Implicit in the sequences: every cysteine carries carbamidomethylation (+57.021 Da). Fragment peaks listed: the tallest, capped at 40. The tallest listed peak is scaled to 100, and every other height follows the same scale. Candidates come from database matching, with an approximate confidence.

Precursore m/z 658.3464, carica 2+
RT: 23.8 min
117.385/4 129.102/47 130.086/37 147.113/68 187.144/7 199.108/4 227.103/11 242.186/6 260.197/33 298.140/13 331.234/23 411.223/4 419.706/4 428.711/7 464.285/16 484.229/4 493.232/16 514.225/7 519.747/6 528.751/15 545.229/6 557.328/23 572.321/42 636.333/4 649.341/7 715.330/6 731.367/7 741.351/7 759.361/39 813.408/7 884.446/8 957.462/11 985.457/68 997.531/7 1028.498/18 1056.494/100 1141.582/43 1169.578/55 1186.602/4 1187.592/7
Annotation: 147.113 = y1 | 260.197 = y2 | 331.234 = y3 | 557.328 = y5 | 464.285 = y8++ | 572.321 = y10++ | 545.229 = b5 | 759.361 = b7 | 428.711 = b8++ | 985.457 = b9 | 493.232 = b9++ | 1056.494 = b10 | 528.751 = b10++ | 1169.578 = b11 | 129.102 = y1-H2O | 130.086 = y1-NH3 | 242.186 = y2-H2O | 741.351 = b7-H2O | 419.706 = b8-H2O++ | 484.229 = b9-H2O++ | 519.747 = b10-H2O++ | 731.367 = a7 | 957.462 = a9 | 1028.498 = a10 | 1141.582 = a11 | 649.341 = parent-H2O++ | 199.108 = TP internal | 227.103 = PE internal | 298.140 = PEA internal | 411.223 = PEAL internal
Rank 1: GDTDRLTPEALK
Certainty: 0.99
Lower-ranked matches: n/a
Mods: none
Chemical formula: C55H94N16O21
Mass error: +0.2 ppm
Bonds covered: 8 of 11
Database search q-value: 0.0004
Protein match: Arpin (ARPIN, Q7Z6K5)
Residues: 106-117
Species: Homo sapiens

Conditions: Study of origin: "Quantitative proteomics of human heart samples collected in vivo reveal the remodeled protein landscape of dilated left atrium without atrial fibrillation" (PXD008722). The sample was obtained from Homo sapiens. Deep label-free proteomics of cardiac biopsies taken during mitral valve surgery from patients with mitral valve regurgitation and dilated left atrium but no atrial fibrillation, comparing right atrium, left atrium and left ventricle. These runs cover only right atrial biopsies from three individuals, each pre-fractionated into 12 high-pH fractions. Experimental condition: material: right atrium biopsy; clinical group: mitral valve regurgitation; fraction: 9. Proteins were subjected to digestion with trypsin. Fragmentation: HCD; instrument: Q Exactive.